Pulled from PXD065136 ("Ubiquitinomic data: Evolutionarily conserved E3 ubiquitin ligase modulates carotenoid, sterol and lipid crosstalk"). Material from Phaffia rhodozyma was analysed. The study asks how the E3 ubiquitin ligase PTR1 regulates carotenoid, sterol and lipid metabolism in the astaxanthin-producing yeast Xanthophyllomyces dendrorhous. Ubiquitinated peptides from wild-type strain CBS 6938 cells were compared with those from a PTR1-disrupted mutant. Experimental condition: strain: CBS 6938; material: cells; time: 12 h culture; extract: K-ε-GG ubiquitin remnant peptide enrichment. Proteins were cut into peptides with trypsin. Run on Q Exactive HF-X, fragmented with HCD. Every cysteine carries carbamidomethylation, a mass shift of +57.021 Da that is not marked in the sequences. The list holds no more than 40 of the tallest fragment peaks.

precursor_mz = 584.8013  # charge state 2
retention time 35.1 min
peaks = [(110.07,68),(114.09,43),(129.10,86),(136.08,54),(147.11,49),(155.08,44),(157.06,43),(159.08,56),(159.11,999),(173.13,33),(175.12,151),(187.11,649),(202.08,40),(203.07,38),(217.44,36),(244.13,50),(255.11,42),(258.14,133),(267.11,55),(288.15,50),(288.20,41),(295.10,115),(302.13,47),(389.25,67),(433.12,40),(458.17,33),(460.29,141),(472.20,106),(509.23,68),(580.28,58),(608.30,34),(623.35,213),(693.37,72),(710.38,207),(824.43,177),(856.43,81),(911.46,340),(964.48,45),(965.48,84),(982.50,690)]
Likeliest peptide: SVASNSYATIR (prob. 99%)
Error: -0.3 ppm; Share of listed intensity explained: 76%; Bond coverage: 9 of 10; Source protein: Eukaryotic translation initiation factor 3 subunit C (NIP1, A0A0F7SM04); Organism: Phaffia rhodozyma; Precursor neutral mass: 1167.588 Da; Stretches of unproven order: S1-V2
Annotated peaks:
136.08 imm. Y
159.08 AS internal
159.11 a2
175.12 y1
187.11 b2
202.08 SN internal
258.14 b3
288.20 y2
389.25 y3
460.29 y4
623.35 y5
710.38 y6
824.43 y7
911.46 y8
964.48 y9-18
965.48 y9-17
982.50 y9